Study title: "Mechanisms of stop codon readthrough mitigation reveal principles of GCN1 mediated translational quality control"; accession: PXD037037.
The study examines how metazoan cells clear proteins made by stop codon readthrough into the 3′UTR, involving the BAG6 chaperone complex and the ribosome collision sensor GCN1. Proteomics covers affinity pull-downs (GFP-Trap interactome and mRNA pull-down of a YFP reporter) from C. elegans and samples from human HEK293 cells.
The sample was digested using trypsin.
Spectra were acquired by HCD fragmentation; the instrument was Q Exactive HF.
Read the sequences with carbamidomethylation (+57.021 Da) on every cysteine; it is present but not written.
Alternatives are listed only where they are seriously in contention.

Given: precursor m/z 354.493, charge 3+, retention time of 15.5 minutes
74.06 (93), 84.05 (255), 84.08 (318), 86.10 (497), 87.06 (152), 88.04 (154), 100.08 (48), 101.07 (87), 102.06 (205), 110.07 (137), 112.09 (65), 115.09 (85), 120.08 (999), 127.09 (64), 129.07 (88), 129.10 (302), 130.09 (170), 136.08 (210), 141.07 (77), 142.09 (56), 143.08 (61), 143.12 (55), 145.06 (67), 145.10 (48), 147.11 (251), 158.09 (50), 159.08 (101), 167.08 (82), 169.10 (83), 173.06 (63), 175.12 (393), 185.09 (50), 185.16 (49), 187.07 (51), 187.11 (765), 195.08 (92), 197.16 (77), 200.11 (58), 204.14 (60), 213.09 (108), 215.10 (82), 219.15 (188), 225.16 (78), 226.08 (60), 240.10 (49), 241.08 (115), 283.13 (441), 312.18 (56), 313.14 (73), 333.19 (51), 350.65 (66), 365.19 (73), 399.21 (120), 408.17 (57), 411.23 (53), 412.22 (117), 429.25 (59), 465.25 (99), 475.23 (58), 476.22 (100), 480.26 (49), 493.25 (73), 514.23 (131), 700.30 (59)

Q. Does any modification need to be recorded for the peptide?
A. The answer is no.

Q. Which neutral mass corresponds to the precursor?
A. 1060.457 Da = 3 × (m/z − 1.00728).

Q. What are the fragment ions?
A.
mz,ion
175.12,y(1)
312.18,y(2)
399.21,y(3)
200.11,y(3)(2+)
514.23,y(4)
700.30,y(6)
350.65,y(6)(2+)
408.17,y(7)(2+)
158.09,y(1)-NH3
313.14,y(5)-H2O(2+)
219.15,a(2)
84.05,imm. E-H2O
88.04,imm. D
102.06,imm. E
110.07,imm. H
112.09,imm. R-NH3
120.08,imm. F

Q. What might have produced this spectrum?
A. {"FVDGEDSHR": "secure, 99%"}